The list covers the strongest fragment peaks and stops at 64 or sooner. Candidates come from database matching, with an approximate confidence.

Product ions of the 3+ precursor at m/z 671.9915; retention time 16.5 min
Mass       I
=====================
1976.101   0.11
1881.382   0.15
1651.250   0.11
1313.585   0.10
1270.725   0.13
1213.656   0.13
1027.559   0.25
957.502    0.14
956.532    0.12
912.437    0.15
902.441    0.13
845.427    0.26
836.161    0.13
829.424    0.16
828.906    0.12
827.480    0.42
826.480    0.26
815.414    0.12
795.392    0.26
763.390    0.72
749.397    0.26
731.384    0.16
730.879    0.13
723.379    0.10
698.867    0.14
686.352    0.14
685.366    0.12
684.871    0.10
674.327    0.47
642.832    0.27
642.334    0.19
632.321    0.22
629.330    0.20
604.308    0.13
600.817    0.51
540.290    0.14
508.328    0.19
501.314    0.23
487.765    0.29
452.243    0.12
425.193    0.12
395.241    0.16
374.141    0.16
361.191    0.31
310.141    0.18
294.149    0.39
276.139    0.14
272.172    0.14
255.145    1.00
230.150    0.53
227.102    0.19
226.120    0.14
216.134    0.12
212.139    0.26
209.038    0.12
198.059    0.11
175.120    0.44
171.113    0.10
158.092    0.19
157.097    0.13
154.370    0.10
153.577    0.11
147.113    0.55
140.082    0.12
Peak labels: 147.11 is y1 +K | 294.15 is y2 +M(ox) | 425.19 is y3 +M | 452.24 is b7 2+ | 487.77 is b8 2+ +A | 600.82 is b10 2+ +PE | 674.33 is b11 2+ +M(ox) | 730.88 is b12 2+ +I | 795.39 is b13 2+ +E | 230.15 is y2-CH4SO | 276.14 is y2-H2O | 361.19 is y3-CH4SO | 723.38 is b6-NH3 | 957.50 is b8-NH3 | 374.14 is internal-PEM(ox) | 731.38 is b12 2+ isotope
Proposed sequence: RLREQGYAPEM(ox)IEMM(ox)K [98%]
Modifications: oxidation on M11 and oxidation on M15
Formula: C84H140N24O27S3
Monoisotopic mass: 2012.9482 Da
Mass error: +2.2 ppm
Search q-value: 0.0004
Observed mass: 2012.953 Da

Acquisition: The sample originates from Nitrospira moscoviensis. Sample conditions: strain: M-1; genome: NZ_CP011801.1; material: cells; medium: NOB mineral salts medium with nitrite; setting: membrane bioreactor, steady state; extract: membrane protein fraction (DDM solubilised). The proteins were cleaved with trypsin. The instrument used was Q Exactive.